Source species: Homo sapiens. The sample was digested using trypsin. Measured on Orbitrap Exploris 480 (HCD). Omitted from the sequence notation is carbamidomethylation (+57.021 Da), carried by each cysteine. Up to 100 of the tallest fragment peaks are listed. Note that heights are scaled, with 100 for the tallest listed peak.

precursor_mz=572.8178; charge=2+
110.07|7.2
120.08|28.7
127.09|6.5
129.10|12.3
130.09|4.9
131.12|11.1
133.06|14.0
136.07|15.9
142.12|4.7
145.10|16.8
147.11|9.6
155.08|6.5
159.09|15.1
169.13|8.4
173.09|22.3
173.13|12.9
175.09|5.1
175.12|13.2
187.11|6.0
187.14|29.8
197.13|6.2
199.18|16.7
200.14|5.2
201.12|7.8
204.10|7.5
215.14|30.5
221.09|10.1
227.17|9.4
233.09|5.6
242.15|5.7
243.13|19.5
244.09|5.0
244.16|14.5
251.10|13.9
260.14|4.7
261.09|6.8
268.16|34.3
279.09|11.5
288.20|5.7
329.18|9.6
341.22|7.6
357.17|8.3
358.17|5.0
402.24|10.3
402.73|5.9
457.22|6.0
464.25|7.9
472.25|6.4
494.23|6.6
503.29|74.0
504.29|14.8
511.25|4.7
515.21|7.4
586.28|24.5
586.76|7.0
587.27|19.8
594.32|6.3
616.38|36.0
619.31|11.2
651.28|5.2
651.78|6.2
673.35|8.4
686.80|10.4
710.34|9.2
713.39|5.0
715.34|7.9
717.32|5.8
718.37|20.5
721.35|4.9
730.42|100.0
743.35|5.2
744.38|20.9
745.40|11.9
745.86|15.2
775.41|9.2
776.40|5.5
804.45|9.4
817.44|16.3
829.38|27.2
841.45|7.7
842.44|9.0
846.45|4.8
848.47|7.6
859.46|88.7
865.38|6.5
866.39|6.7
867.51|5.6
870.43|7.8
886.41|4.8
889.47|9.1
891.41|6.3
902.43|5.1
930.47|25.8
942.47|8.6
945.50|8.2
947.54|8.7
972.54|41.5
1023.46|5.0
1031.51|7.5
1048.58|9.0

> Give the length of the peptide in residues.
A total of 10 residues.

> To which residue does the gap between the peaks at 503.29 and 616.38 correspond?
A gap of 113.09 fits leucine or isoleucine (L/I), residue mass 113.08.

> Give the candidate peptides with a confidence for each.
ATLENITNLR [0.99]

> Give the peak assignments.
145.10 → a2
155.08 → b2-18
173.09 → b2
175.12 → y1
268.16 → b3-18
288.20 → y2
329.18 → internal NIT
357.17 → internal LEN
402.24 → y3
503.29 → y4
511.25 → b5-18
616.38 → y5
713.39 → y6-17
730.42 → y6
841.45 → y7-18
842.44 → y7-17
859.46 → y7
972.54 → y8